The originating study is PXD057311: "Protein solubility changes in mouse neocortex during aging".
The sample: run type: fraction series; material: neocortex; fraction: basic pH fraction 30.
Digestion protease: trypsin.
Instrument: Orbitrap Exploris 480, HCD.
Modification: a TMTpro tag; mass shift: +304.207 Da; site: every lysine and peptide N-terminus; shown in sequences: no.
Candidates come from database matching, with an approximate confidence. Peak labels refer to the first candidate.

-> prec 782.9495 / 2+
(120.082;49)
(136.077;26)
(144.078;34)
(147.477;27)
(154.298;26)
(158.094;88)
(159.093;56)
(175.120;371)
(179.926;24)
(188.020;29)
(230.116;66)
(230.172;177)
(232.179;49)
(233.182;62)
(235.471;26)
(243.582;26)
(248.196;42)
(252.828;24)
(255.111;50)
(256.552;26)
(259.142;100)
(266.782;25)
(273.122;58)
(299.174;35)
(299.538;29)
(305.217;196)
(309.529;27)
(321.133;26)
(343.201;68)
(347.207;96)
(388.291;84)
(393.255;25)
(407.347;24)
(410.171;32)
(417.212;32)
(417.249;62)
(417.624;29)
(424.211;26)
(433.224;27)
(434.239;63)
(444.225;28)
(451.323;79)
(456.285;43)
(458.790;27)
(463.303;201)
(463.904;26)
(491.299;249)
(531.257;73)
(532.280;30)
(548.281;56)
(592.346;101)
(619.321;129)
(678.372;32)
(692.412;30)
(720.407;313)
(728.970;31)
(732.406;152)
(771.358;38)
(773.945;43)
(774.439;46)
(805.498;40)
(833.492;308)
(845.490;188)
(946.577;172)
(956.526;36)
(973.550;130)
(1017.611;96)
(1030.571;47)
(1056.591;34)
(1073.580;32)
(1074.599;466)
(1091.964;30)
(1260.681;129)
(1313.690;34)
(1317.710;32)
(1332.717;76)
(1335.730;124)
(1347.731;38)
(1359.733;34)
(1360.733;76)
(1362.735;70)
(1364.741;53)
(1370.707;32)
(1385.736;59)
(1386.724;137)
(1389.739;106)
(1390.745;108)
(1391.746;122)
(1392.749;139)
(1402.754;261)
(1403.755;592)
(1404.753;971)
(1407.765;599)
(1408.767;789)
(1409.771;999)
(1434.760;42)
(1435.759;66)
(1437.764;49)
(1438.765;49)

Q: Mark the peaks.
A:
175.120: y1 +R
347.207: y3 +AT
434.239: y4 +S
548.281: y5 +N
619.321: y6 +A
732.406: y7 +L
845.490: y8 +L
973.550: y9 +Q
1074.599: y10 +T
491.299: b1 +W
592.346: b2 +T
720.407: b3 +Q
833.492: b4 +L
946.577: b5 +L
1017.611: b6 +A
158.094: y1-NH3
259.142: y2-NH3
417.212: y4-NH3
531.257: y5-NH3
956.526: y9-NH3
1056.591: y10-H2O
463.303: a1
692.412: a3
805.498: a4
773.945: prec-H2O(2+)
774.439: prec-NH3(2+)
255.111: ANS-H2O internal
273.122: ANS internal
299.174: LAN internal
343.201: TQL internal
456.285: TQLL internal
159.093: W immonium
305.217: intact tag

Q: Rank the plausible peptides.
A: WTQLLANSATR
Est. probability: 0.99

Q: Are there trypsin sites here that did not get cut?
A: No missed cleavages.